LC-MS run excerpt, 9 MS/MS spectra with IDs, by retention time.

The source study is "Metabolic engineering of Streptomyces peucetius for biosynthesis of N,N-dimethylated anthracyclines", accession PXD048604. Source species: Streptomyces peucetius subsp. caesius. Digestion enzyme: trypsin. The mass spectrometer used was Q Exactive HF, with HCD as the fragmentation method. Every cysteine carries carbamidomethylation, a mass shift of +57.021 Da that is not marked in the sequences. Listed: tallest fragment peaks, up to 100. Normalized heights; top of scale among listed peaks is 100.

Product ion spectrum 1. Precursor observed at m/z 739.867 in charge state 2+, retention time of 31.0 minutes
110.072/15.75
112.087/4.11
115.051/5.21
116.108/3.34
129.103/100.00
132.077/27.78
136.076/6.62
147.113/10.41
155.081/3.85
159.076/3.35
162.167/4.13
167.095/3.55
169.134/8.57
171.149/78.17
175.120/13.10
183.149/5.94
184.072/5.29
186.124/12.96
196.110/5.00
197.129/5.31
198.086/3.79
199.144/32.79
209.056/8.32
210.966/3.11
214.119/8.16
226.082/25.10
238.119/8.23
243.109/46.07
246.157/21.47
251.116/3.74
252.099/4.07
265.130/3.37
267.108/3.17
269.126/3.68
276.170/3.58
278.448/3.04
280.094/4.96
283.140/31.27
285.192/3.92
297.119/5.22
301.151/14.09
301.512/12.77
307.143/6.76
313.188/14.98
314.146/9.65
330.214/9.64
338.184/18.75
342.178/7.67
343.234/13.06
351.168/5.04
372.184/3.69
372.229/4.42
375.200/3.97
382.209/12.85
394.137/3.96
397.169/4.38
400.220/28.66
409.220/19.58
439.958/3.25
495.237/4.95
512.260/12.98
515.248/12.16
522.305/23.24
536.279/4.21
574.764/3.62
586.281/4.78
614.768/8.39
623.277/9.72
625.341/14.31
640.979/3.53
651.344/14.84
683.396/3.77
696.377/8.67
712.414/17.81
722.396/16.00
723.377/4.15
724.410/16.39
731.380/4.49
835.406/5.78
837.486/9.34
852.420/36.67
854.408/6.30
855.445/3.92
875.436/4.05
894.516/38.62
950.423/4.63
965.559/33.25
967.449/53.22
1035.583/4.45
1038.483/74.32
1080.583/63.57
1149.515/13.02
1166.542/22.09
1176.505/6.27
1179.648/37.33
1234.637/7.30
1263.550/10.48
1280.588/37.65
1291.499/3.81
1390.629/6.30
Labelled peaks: a2 at 171.149 | y9 at 1038.483 | y8 at 967.449 | y11 at 1280.588 | y7 at 852.420 | b2 at 199.144 | y4 at 522.305 | y10 at 1166.542 | y3 at 409.220 | y2 at 338.184 | b3 at 313.188 | y5 at 651.344 | y10-NH3 at 1149.515 | y11-NH3 at 1263.550 | int NQA at 314.146 | int VNQ at 342.178 | immonium Y at 136.076 | y7-NH3 at 835.406 | y8-NH3 at 950.423 | immonium R-NH3 at 112.087 | a3 at 285.192 | y10-H2O++ at 574.764
Candidates:
1. VVNQADNSELARY (near certain, 99%)
Modifications: none
Cleavages seen: 9 of 12

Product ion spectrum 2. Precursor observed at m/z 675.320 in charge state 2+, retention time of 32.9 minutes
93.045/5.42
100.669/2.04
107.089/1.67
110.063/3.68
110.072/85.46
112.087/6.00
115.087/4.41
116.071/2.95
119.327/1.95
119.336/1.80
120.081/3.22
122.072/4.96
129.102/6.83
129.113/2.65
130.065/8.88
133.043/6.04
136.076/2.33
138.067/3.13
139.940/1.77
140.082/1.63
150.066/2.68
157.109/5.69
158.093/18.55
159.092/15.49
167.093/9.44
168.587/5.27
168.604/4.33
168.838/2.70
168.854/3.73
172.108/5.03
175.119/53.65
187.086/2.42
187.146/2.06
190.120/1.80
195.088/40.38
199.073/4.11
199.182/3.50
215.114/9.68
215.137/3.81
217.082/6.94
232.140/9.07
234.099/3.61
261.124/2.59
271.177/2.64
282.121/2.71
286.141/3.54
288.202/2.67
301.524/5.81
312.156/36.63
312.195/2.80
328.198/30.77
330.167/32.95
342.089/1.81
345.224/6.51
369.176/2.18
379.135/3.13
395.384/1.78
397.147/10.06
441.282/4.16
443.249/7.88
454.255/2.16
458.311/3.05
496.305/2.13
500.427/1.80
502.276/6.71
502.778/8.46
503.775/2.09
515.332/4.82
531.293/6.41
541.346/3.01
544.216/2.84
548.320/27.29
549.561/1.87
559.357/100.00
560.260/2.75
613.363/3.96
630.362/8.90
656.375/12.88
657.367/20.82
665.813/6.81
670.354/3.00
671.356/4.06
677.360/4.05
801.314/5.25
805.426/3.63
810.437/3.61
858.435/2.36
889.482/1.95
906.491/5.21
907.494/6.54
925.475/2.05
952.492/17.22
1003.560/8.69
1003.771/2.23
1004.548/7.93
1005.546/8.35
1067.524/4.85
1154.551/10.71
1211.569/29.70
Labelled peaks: immonium H at 110.072 | y1 at 175.119 | b2 at 195.088 | y10 at 1211.569 | y4 at 548.320 | y1-NH3 at 158.093 | y7 at 952.492 | y9 at 1154.551 | b4 at 397.147 | a2 at 167.093 | precursor-H2O++ at 665.813 | y4-NH3 at 531.293 | immonium R-NH3 at 112.087 | y1-H2O at 157.109 | b7 at 801.314 | y8 at 1067.524 | y5 at 677.360 | y6 at 805.426 | immonium F at 120.081 | b4-H2O at 379.135 | b5 at 544.216 | b3 at 282.121 | y2 at 288.202 | immonium R at 129.113 | y2-NH3 at 271.177 | immonium Y at 136.076
Candidates:
1. HGSDFQEPYLR with an M+1 precursor (near certain, 99%)
Modifications: none
Cleavages seen: 9 of 10

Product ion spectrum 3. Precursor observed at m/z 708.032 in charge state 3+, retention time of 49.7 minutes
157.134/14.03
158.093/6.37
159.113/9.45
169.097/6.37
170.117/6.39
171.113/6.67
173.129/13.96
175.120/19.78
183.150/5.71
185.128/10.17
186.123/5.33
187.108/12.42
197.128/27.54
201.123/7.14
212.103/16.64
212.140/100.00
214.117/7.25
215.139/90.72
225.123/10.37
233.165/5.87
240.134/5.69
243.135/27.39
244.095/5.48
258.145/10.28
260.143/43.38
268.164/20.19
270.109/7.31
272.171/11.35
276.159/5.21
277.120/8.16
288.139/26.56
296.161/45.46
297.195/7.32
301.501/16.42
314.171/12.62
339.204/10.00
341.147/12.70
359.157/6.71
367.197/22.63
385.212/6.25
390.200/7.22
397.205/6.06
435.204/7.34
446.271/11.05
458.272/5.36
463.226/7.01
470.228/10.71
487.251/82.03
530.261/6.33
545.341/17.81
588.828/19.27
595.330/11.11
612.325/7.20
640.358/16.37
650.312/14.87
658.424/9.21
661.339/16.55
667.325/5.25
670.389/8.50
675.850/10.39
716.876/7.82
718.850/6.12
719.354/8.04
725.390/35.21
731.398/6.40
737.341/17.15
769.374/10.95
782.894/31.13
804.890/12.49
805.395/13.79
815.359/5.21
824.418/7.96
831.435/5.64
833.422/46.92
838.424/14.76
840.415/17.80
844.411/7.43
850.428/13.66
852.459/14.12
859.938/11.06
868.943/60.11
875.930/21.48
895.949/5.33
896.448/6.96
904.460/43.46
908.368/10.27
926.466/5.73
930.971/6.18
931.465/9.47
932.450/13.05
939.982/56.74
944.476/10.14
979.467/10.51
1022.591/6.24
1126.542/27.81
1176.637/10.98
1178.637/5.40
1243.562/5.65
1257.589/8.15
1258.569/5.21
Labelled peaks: a2 at 215.139 | y16++ at 868.943 | y18++ at 939.982 | y15++ at 833.422 | b3-H2O at 296.161 | y17++ at 904.460 | y13++ at 725.390 | y14++ at 782.894 | b2 at 243.135 | b4-H2O at 367.197 | y7 at 838.424 | b3 at 314.171 | y16-H2O++ at 859.938 | b19-NH3++ at 979.467 | y12++ at 675.850 | b2-H2O at 225.123 | y2-H2O at 258.145 | y18-NH3++ at 931.465 | b9-H2O at 824.418 | y13-NH3++ at 716.876 | int AAA at 214.117 | y17-NH3++ 13C at 896.448 | int AATD at 359.157 | b4 at 385.212 | y18-H2O++ at 930.971 | y17-NH3++ at 895.949 | y2 at 276.159
Candidates:
1. ELAAATDVAGLRDAMFRGEK with an M+1 precursor (very likely, 90%)
Modifications: none
Cleavages seen: 9 of 19

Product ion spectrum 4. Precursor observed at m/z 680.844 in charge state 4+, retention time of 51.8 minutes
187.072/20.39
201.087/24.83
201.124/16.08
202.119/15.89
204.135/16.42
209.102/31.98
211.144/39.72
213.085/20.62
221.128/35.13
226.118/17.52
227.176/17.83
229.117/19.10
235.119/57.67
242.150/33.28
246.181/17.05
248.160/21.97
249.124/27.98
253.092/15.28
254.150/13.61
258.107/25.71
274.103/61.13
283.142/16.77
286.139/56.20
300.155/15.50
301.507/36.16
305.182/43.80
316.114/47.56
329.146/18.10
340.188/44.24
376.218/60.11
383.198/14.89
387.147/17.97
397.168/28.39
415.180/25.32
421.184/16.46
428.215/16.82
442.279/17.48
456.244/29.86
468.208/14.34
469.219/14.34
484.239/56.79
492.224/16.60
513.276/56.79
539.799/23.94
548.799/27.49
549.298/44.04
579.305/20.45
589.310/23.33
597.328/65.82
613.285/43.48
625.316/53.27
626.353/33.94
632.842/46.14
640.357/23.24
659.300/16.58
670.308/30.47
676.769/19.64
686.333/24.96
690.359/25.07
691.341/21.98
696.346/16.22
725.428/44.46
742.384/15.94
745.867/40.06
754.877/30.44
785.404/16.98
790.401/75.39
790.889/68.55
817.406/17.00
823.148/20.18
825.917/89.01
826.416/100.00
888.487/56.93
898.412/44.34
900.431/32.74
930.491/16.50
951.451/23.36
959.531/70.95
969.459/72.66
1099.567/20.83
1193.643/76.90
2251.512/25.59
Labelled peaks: y16++ 13C at 826.416 | y16++ at 825.917 | y11 at 1193.643 | y15++ at 790.401 | b10 at 969.459 | y9 at 959.531 | y11++ at 597.328 | b3 at 274.103 | y4 at 376.218 | int PH at 235.119 | y8 at 888.487 | b5 at 484.239 | y5 at 513.276 | int GLD at 286.139 | int PIEGLD at 625.316 | int AED at 316.114 | y12++ at 632.842 | y7 at 725.428 | b9 at 898.412 | int PIE at 340.188 | y10++ 13C at 549.298 | y3 at 305.182 | b6 at 613.285 | y14-H2O++ at 745.867 | int PI at 211.144 | y6 at 626.353 | int AVA at 242.150 | int HA at 209.102 | b7 at 670.308 | y14++ at 754.877 | a5 at 456.244 | y10++ at 548.799 | int EGLD at 415.180 | y13++ at 690.359 | int AE at 201.087 | y10-H2O++ at 539.799 | b10-H2O at 951.451 | y2 at 248.160 | int DP at 213.085 | int EG at 187.072 | int LD at 229.117 | y16-NH3++ at 817.406 | int DAPH at 421.184 | int LD-CO at 201.124 | int IEG at 300.155 | int PHAY at 469.219
Candidates:
1. TGDPIEGLDAVAAEDAPHAYVLHAGTK with an M+2 precursor (near certain, 99%)
Modifications: none
Cleavages seen: 21 of 26

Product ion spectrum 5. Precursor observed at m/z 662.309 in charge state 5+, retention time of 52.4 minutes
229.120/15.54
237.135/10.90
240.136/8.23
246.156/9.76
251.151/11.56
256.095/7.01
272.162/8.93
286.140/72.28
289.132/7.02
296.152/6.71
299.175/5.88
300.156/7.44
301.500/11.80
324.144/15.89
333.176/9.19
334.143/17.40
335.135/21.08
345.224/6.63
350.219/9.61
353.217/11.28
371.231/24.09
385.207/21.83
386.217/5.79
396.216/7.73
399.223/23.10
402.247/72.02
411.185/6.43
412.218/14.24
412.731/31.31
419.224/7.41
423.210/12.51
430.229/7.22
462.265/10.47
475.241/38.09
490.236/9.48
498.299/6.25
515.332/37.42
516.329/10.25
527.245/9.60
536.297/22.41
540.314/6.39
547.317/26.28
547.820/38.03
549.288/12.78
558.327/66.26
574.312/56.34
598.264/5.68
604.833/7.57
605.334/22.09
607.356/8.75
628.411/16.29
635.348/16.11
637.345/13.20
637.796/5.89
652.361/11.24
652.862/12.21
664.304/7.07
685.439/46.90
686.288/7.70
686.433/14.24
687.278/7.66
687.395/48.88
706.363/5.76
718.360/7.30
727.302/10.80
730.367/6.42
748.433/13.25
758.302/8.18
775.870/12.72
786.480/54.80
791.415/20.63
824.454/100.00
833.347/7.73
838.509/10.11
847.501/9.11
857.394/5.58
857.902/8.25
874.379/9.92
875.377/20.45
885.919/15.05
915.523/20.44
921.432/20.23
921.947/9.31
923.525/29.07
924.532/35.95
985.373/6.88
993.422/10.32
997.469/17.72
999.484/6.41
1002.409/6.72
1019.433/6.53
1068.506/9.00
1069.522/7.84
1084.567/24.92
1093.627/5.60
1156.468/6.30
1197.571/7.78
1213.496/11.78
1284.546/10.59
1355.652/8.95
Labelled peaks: y5 at 558.327 | y10 at 1084.567 | y17++ at 921.432 | y16++ at 885.919 | y14++ at 775.870 | y3 at 333.176 | y15++ 13C at 857.902 | b7 at 833.347 | b6 at 686.288 | y13++ at 718.360 | b8-NH3 at 1002.409 | b8 at 1019.433 | y7 at 730.367 | y5-H2O at 540.314 | y15++ at 857.394
Candidates:
1. NNQQNSFWFADIAGYDDVHPEKGDPKADK with an M+1 precursor (very likely, 90%)
Modifications: none
Cleavages seen: 12 of 28

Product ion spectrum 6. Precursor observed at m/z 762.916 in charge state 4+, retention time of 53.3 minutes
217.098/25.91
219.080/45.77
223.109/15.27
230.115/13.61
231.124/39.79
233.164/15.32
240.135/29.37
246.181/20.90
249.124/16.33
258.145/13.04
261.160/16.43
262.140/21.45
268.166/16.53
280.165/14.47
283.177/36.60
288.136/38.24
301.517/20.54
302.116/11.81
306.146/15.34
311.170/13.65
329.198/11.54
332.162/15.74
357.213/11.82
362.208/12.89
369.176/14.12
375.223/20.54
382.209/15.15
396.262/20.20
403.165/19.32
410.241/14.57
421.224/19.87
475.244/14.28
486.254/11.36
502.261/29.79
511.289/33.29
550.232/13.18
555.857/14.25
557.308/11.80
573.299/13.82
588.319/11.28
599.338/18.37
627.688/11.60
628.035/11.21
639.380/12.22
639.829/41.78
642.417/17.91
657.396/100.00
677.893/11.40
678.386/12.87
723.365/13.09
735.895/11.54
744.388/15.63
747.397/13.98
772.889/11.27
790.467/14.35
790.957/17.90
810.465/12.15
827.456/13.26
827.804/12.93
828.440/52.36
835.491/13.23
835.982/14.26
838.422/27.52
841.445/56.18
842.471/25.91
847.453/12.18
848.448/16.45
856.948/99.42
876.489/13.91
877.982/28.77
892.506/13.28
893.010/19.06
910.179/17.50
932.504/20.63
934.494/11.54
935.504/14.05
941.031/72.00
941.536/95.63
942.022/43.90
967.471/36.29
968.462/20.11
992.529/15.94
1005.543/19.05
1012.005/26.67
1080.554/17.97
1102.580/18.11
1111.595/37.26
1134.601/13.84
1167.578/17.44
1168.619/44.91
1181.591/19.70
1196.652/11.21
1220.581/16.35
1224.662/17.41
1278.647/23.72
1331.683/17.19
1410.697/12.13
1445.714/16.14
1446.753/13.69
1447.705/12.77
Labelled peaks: y6 at 657.396 | y18++ 13C at 941.536 | y18++ at 941.031 | b2 at 219.080 | y2 at 262.140 | y18-NH3++ at 932.504 | y3 at 375.223 | b4-H2O at 403.165 | y17++ 13C at 893.010 | y19++ at 1005.543 | y15++ at 790.467 | y17++ at 892.506 | b5-H2O at 550.232 | y6-H2O at 639.380 | y3-H2O at 357.213 | b3-H2O at 302.116 | y18+++ at 627.688 | y6++ at 329.198
Candidates:
1. SMTTFLVEKEPGFGEVRPGLTIPGKIDK with an M+2 precursor (very likely, 90%)
Modifications: none
Cleavages seen: 8 of 27

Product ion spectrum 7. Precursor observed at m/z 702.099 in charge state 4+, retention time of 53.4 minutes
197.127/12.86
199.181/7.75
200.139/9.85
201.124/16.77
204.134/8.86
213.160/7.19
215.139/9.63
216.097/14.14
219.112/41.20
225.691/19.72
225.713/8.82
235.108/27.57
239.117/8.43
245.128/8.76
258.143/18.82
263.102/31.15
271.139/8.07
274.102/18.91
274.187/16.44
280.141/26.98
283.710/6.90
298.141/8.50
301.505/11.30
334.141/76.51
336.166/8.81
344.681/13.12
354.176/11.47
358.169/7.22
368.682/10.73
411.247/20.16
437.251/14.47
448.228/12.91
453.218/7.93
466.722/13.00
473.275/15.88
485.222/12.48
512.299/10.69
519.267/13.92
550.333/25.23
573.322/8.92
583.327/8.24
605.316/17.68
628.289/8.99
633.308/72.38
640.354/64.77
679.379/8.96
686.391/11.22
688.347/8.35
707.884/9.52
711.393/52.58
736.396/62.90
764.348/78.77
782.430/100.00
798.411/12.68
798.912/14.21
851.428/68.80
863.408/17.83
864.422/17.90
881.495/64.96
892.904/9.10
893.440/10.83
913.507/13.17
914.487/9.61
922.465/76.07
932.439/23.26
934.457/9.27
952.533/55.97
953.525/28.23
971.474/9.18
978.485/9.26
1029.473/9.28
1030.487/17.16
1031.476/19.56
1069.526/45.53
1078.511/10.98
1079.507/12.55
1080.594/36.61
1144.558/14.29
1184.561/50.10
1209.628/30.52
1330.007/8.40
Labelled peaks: y8 at 782.430 | b8 at 764.348 | b7 at 633.308 | y9 at 881.495 | y6 at 640.354 | y10 at 952.533 | y7 at 711.393 | y11 at 1080.594 | y12 at 1209.628 | b3 at 280.141 | b10-H2O at 932.439 | y3 at 411.247 | int SAD at 274.102 | int VSA at 258.143 | b9 at 863.408 | y12++ at 605.316 | y2 at 274.187 | y16++ 13C at 798.912 | int SAG at 216.097 | b6 at 519.267 | b10-H2O++ at 466.722 | b5 at 448.228 | y16++ at 798.411 | b12 13C at 1079.507 | int PAAN at 354.176 | b12 at 1078.511 | y4 at 512.299 | y20++ at 971.474 | y5 at 583.327 | int AAGA at 271.139
Candidates:
1. AAHPAANMVSAGMSADLEQAVAAGATHVR with an M+1 precursor (near certain, 99%)
Modifications: none
Cleavages seen: 19 of 28

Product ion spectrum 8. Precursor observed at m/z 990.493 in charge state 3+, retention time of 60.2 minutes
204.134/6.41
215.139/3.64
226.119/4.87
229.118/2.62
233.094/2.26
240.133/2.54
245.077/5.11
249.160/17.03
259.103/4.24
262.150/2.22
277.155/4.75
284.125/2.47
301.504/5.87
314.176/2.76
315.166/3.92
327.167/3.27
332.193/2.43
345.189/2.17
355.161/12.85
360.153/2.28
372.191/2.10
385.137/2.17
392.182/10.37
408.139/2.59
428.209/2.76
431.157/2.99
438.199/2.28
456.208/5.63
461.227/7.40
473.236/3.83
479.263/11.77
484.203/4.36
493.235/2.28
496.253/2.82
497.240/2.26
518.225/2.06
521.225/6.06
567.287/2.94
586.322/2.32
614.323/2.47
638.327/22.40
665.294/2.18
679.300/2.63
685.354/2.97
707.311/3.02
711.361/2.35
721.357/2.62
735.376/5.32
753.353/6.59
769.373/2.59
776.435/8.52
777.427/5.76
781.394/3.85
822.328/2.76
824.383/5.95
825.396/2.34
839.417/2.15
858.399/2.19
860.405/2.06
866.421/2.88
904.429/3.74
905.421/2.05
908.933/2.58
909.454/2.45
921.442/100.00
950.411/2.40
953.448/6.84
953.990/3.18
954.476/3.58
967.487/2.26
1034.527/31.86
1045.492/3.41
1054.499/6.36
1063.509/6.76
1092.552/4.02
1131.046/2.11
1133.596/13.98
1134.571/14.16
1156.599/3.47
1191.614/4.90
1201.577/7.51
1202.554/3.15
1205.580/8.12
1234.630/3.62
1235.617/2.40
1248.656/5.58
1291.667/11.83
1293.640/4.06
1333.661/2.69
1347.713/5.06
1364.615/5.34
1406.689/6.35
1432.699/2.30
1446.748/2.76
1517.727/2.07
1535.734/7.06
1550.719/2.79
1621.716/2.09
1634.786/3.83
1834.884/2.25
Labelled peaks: y9 at 921.442 | y10 at 1034.527 | y6 at 638.327 | a2 at 249.160 | y11 at 1133.596 | int PADA at 355.161 | y13 at 1291.667 | b3 at 392.182 | b10 at 1205.580 | y9++ at 461.227 | y15 at 1535.734 | b8 at 1063.509 | y7 at 753.353 | y14 at 1406.689 | b4 at 521.225 | y8 at 824.383 | int DE at 245.077 | b2 at 277.155 | b13++ at 781.394 | y16 at 1634.786 | y9-NH3 at 904.429 | y12 at 1234.630 | b8-H2O at 1045.492 | b5 at 707.311 | int DEW at 431.157 | y5 at 567.287 | y4 at 496.253 | b6 at 822.328 | b11 at 1333.661 | int VE at 229.118 | int YDE at 408.139 | b16-H2O++ at 908.933 | int PAD at 284.125 | b7 at 950.411 | b17++ at 967.487 | b16 at 1834.884 | y2 at 262.150 | y15-H2O at 1517.727
Candidates:
1. LYDEWDKLAAKVEDGTVLPADAAAYSR with an M+2 precursor (very likely, 90%)
Modifications: none
Cleavages seen: 22 of 26

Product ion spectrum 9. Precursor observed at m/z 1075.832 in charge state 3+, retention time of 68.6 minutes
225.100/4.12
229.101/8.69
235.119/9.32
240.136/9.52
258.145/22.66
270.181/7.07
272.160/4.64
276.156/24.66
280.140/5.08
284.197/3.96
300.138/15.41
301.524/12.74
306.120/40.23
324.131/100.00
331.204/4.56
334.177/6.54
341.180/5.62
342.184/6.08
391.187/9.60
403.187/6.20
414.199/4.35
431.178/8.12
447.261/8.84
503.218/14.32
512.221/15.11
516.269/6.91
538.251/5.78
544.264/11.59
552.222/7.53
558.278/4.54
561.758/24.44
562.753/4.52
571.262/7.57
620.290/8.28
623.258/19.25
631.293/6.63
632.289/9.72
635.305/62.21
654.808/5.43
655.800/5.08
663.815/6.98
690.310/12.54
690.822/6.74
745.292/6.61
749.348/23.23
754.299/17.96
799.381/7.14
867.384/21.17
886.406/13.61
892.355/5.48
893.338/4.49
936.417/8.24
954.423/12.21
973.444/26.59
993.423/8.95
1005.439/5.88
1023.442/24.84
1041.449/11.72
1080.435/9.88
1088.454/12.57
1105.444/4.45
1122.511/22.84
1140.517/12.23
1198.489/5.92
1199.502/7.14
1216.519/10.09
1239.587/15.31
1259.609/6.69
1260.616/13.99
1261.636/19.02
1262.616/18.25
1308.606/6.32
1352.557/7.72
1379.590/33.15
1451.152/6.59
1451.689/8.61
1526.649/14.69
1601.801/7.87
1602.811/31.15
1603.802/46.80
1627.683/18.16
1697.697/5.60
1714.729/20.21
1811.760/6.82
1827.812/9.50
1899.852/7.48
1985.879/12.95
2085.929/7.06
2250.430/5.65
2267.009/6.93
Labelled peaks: b3 at 324.131 | y5 at 635.305 | b3-H2O at 306.120 | y11 at 1379.590 | y8 at 973.444 | b10-H2O at 1023.442 | y2 at 276.156 | b11-H2O++ at 561.758 | y6 at 749.348 | b11-H2O at 1122.511 | y2-H2O at 258.145 | b8 at 867.384 | y14 at 1714.729 | b6 at 623.258 | y13 at 1627.683 | b7 at 754.299 | int PMA at 300.138 | b12 at 1239.587 | b10-H2O++ at 512.221 | y12 at 1526.649 | y7 at 886.406 | y17 at 1985.879 | y9 at 1088.454 | b11 at 1140.517 | b9 at 954.423 | b10 at 1041.449 | int PMAML at 544.264 | y10 at 1216.519 | y3 at 391.187 | y15 at 1827.812 | int HP at 235.119 | int PM at 229.101 | b12++ at 620.290 | b9-H2O at 936.417 | int PMAM at 431.178 | b5 at 552.222 | b16++ at 799.381 | y10-NH3 at 1199.502 | b13++ at 663.815 | int PMAMLS at 631.293 | y26++ at 1451.152 | b13-H2O at 1308.606 | y10-H2O at 1198.489 | y4 at 538.251 | y14-NH3 at 1697.697 | b13-H2O++ at 654.808 | int SAL at 272.160 | int SH at 225.100
Candidates:
1. DAHPMAMLSSVVSALSTFYQDSHNPFDEK with an M+1 precursor (near certain, 99%)
Modifications: none
Cleavages seen: 24 of 28